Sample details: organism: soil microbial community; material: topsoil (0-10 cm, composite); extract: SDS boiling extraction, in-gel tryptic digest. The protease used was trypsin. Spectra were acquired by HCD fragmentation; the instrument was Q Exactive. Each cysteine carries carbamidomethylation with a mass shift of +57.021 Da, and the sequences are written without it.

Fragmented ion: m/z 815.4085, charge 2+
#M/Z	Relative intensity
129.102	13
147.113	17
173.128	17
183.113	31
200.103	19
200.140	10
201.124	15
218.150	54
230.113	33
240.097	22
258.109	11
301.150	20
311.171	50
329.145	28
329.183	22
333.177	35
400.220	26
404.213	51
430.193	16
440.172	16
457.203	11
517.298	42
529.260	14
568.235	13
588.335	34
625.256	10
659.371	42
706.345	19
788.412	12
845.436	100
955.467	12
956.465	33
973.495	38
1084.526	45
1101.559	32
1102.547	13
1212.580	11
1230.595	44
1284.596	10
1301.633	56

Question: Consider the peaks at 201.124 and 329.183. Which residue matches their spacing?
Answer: Measured gap 128.059 versus residue mass 128.059: a match to glutamine (Q).

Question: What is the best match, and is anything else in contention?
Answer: VTQAEQQGEAALADAK (confident, 99%)

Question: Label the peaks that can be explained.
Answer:
147.11  y1 +K
218.15  y2 +A
333.18  y3 +D
404.21  y4 +A
517.30  y5 +L
588.34  y6 +A
659.37  y7 +A
788.41  y8 +E
845.44  y9 +G
973.50  y10 +Q
1101.56  y11 +Q
1230.60  y12 +E
1301.63  y13 +A
201.12  b2 +VT
329.18  b3 +Q
400.22  b4 +A
529.26  b5 +E
129.10  y1-18
200.14  y2-18
956.47  y10-17
1084.53  y11-17
1212.58  y12-18
1284.60  y13-17
706.35  y14-18^2
183.11  b2-18
311.17  b3-18
173.13  a2
200.10  internal QA
230.11  internal TQ
240.10  internal EQ-18
258.11  internal EQ
301.15  internal TQA
329.15  internal QAE
430.19  internal TQAE
457.20  internal QAEQ

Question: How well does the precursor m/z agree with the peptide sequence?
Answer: Against the calculated m/z of 815.4076, the error is +1.1 ppm.

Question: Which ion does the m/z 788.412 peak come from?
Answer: That peak, m/z 788.412, is y8: the last 8 residues (EAALADAK), charge 1+.